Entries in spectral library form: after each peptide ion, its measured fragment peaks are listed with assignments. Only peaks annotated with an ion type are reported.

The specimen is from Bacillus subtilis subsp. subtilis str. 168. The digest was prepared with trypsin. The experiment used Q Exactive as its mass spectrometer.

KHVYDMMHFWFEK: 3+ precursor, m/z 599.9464
104.053 13 M immonium
110.072 100 H immonium
120.081 64 F immonium
129.103 66 y1-H2O
130.087 30 y1-NH3
136.076 21 Y immonium
147.113 35 y1
209.140 36 HV-CO internal
237.135 28 HV internal
249.135 7 b2-NH3
258.145 20 y2-H2O
266.161 9 b2
276.156 15 y2
285.135 8 HF internal
306.160 8 FW-CO internal
334.155 13 FW internal
378.167 9 VYD internal
423.225 17 y3
609.302 18 y4
756.373 22 y5
893.431 28 y6
1042.463 12 b8
1155.514 10 y8
1270.547 9 y9
1433.603 20 y10
1532.677 7 y11
1669.735 25 y12
Match confidence: 99%

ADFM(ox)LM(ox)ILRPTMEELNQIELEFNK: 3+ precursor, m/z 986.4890
104.053 34 M immonium
120.081 100 F immonium
129.103 28 y1-H2O
261.156 14 y2
334.141 22 b3
408.226 21 y3
481.176 17 b4
537.264 16 y4
650.347 11 y5
741.300 8 b6
779.395 21 y6
892.483 15 y7
1109.086 8 y18 2+
1134.581 16 y9
1990.989 13 y16
2104.065 15 y17
2364.194 11 y19
Match confidence: 99%

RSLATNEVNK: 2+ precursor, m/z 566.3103
102.055 17 E immonium
129.102 100 y1-H2O
130.086 28 y1-NH3
147.113 45 y1
243.146 6 y2-H2O
244.129 17 y2-NH3
261.156 70 y2
360.225 7 y3
386.707 6 b7 2+
428.266 7 b4
529.311 6 b5
643.356 21 b6
772.398 88 b7
843.465 23 a8
871.456 38 b8
985.509 8 b9
Match confidence: 99%